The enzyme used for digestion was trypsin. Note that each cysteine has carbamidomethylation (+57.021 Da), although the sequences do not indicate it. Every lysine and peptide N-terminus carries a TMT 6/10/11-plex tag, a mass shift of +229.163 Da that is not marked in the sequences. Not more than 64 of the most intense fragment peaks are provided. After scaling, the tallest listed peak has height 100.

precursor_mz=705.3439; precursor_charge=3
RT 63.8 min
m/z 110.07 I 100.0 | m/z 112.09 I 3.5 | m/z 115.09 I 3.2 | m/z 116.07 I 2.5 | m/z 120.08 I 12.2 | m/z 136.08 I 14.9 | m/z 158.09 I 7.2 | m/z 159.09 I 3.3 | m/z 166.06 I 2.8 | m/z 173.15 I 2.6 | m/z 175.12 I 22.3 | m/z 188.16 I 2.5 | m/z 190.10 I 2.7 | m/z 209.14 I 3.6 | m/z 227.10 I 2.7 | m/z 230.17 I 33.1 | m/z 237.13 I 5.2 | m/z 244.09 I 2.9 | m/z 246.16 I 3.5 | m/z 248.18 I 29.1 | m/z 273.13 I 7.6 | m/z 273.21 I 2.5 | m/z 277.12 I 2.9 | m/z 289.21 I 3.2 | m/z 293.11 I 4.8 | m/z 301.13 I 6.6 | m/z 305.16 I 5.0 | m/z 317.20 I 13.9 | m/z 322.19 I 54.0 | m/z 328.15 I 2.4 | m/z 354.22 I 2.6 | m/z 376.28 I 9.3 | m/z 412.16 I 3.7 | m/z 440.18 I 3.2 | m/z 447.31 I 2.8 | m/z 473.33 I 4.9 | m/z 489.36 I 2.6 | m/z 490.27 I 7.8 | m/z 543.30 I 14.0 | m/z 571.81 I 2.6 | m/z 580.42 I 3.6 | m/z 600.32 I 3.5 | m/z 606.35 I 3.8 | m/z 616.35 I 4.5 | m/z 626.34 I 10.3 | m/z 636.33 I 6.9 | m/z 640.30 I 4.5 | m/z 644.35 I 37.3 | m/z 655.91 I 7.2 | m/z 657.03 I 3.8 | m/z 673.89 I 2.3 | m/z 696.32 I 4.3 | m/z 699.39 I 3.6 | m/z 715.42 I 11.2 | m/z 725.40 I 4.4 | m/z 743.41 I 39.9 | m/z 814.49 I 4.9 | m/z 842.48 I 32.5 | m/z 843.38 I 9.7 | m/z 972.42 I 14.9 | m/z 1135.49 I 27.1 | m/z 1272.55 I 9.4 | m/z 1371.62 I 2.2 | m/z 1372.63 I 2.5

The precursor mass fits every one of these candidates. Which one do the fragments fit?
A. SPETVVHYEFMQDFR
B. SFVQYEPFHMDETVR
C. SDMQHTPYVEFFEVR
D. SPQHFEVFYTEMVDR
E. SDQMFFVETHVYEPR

A; SPETVVHYEFMQDFR. Compare the matched b and y ions: 16 for A, 2 for B, 2 for C, 2 for D and 2 for E.

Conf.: 0.99
Explained peaks: 110.07: imm. H, 112.09: imm. R-NH3, 120.08: imm. F, 136.08: imm. Y, 158.09: y1-NH3, 175.12: y1, 209.14: internal VH-CO, 227.10: internal PE, 230.17: intact tag, 237.13: internal VH, 244.09: internal QD, 273.13: internal HY-CO, 277.12: internal EF, 289.21: a1, 293.11: internal YE, 301.13: internal HY, 305.16: y2-NH3, 317.20: b1, 322.19: y2, 328.15: internal PET, 440.18: internal YEF, 490.27: b7++, 543.30: b3, 571.81: b8++, 616.35: a4, 626.34: b4-H2O, 636.33: b9++, 644.35: b4, 696.32: y5, 715.42: a5, 725.40: b5-H2O, 743.41: b5, 814.49: a6, 842.48: b6, 843.38: y6, 972.42: y7, 1135.49: y8, 1272.55: y9, 1371.62: y10, 1372.63: y10 isotope